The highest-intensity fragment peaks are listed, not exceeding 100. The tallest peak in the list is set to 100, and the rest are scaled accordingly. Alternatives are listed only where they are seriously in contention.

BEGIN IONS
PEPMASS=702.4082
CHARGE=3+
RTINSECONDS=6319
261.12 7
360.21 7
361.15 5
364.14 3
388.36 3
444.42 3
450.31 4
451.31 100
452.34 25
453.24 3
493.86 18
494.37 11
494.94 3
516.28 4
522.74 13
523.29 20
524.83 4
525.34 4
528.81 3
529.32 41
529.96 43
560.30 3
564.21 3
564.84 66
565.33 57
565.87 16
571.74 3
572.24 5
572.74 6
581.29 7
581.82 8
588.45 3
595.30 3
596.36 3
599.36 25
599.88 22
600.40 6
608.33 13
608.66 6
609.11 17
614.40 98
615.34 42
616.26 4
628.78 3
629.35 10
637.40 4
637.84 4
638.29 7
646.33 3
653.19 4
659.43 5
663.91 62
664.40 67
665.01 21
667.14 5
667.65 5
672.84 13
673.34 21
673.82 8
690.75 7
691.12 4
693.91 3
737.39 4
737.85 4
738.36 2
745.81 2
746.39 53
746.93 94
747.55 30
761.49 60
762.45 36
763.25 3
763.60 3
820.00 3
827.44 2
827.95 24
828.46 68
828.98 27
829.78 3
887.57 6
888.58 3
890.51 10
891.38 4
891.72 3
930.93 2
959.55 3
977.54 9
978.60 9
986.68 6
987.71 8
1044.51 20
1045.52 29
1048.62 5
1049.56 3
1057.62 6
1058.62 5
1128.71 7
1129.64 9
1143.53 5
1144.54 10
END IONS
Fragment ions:
451.31 → y1 +K(tmtpro)
614.40 → y2 +Y
761.49 → y3 +F
890.51 → y4 +E
977.54 → y5 +S
1048.62 → y6 +A
588.45 → b3 +(tmtpro)-IGL
659.43 → b4 +A
887.57 → b6 +LD
986.68 → b7 +V
493.86 → b7++
1057.62 → b8 +A
529.32 → b8++
1128.71 → b9 +A
564.84 → b9++
608.33 → b10++ +S
673.34 → b11++ +E
746.39 → b12++ +F
827.95 → b13++ +Y
959.55 → y5-H2O
599.36 → b10-H2O++
663.91 → b11-H2O++
452.34 → y1 M+1
615.34 → y2 M+1
762.45 → y3 M+1
888.58 → b6 M+1
891.38 → y4 M+1
1049.56 → y6 M+1
1058.62 → b8 M+1
Sequence: (tmtpro)-IGLALDVAASEFYK(tmtpro)
Estimated confidence: secure, 99%
Molecular formula: C86[13C]14H159N17[15N]4O27 | Theoretical neutral mass: 2104.2065 Da | Error: -1.8 ppm | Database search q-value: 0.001 | Peptide ends: one end was not made by the enzyme

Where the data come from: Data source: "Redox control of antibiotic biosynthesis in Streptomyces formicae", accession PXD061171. organism=Streptomyces formicae. The sample: material: whole-cell biomass; medium: SFM agar; time: 5 days growth. The proteins underwent trypsin digestion. For these measurements the instrument was Orbitrap Eclipse and fragmentation was done by CID. Fragments were measured at unit resolution, so match them within 0.5 m/z.